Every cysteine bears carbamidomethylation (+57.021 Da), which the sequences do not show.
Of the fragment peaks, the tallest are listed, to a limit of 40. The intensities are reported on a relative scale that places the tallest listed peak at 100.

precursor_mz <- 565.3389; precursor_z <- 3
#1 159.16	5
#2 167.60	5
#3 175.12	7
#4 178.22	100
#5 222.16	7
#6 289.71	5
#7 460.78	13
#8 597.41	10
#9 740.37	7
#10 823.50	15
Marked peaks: [(823.50, "y7"), (460.78, "y8^2"), (597.41, "y5"), (175.12, "y1")]
ID: LSK(gg)ALFPPEPLVLR
Estimated confidence: high, 90%
Runners-up: none in contention
Chemical formula: C80H132N20O20; Theoretical neutral mass: 1692.9927 Da; Precursor error: +1.3 ppm; Explained intensity: 26%; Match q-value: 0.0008; Species: Homo sapiens; Stretches of unproven order: L1-F6, P8-E9, P10-L13

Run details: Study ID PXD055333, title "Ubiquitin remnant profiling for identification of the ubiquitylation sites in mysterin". The sample under study is from Homo sapiens. Conditions of this sample: strain: HEK293T; material: cells; genotype: mysterin wild type overexpression; extract: K-ε-GG ubiquitin remnant peptide enrichment. Cleaved with trypsin. Instrument: Orbitrap Fusion Lumos; fragmentation: HCD.